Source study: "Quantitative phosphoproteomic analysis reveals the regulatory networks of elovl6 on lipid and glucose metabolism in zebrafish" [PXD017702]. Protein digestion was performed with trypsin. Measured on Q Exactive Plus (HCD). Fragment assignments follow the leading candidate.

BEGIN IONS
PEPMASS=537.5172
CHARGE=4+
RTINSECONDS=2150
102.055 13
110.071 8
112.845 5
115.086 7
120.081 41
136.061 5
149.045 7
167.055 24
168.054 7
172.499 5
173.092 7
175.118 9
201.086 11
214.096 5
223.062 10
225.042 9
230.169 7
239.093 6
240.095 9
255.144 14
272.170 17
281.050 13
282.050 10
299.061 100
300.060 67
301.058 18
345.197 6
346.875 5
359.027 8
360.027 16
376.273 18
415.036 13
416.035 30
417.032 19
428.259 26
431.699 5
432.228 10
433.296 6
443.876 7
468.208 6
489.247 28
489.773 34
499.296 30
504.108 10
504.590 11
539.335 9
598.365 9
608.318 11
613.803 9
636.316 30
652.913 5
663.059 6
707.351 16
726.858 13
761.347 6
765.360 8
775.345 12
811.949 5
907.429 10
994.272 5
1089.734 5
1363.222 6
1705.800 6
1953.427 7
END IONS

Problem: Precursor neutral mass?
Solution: Neutral mass = 4 × (m/z − 1.00728) = 2146.040 Da.

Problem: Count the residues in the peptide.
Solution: It contains 18 residues.

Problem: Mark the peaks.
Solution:
175.118  y1 +R
272.170  y2 +P
428.259  y4 +GV
499.296  y5 +A
598.365  y6 +V
432.228  b2 +[+229.1629]-SD
489.247  b3 +G
636.316  b4 +F
707.351  b5 +A
907.429  b7 +EA
775.345  b12²⁺
255.144  y2-NH3
613.803  b10-H3PO4²⁺
608.318  a4
102.055  imm. E
110.071  imm. H
120.081  imm. F
230.169  tag ion

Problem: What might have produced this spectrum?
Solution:
1. [+229.1629]-SDGFAEAIHS[+79.9663]PQVAGVPR, 0.99